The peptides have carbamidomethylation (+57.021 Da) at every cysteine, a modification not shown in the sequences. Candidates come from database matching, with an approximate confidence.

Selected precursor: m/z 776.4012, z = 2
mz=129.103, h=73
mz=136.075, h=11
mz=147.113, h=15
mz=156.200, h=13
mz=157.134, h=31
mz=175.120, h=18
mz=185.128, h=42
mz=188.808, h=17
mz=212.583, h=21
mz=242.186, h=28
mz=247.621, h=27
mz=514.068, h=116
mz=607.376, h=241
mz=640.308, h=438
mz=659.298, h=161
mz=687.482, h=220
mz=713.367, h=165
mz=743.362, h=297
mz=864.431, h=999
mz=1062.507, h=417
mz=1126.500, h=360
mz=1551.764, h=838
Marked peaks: 147.11 -> y1 +K | 864.43 -> y8 | 1126.50 -> y10 +M(+15.99)D | 185.13 -> b2 +AL | 129.10 -> y1-H2O | 157.13 -> a2
Match: ALLKM(+15.99)DPTTSETTK - 90%
PTMs: oxidation on M5; Theoretical neutral mass: 1550.7862 Da; Share of listed intensity explained: 33%; Bonds covered: 4 of 13; Species: Chlamydomonas reinhardtii

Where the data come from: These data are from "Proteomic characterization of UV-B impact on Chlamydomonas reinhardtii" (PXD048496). The sample originates from Chlamydomonas reinhardtii. Enzyme used for proteolysis: trypsin. Spectra were acquired on Q Exactive HF.